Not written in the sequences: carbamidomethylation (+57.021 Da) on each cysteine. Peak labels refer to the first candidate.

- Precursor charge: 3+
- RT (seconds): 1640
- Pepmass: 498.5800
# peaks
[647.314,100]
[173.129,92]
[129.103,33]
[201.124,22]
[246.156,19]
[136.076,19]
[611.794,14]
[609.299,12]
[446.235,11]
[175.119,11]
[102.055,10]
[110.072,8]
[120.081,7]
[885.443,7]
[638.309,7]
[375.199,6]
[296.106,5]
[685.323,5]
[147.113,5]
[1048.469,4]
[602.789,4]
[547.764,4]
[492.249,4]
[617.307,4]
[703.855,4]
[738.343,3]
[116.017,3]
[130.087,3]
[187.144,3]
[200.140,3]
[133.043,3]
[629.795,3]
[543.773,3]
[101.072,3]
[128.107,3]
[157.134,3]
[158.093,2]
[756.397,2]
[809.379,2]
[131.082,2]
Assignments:
175.119	y1 +R
246.156	y2 +A
375.199	y3 +E
446.235	y4 +A
609.299	y5 +Y
738.343	y6 +E
809.379	y7 +A
547.764	y9++ +RE
611.794	y10++ +Q
647.314	y11++ +A
703.855	y12++ +L
201.124	b2 +SL
756.397	b7
885.443	b8 +E
158.093	y1-NH3
602.789	y10-H2O++
638.309	y11-H2O++
173.129	a2
101.072	imm. Q
102.055	imm. E
136.076	imm. Y
Assignment: SLAQREAEYAEAR
Estimated confidence: 90%
Modifications: none
Monoisotopic mass: 1492.7270 Da
Error: -5.9 ppm
Share of listed intensity explained: 77%
Backbone bonds with an ion: 11 of 12
From protein: SUZ RNA-binding domain-containing (SZRD1, Q7Z422)
Position in protein: 87-99
Organism: Homo sapiens
Measured neutral mass: 1492.718 Da

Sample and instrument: Species sampled: Homo sapiens. Sample conditions: strain: K562; material: cytoplasmic fraction; extract: total protein; method: nanoLC-MS/MS Q Exactive Plus, data-dependent. The digesting enzyme was trypsin. Spectra were acquired by HCD fragmentation.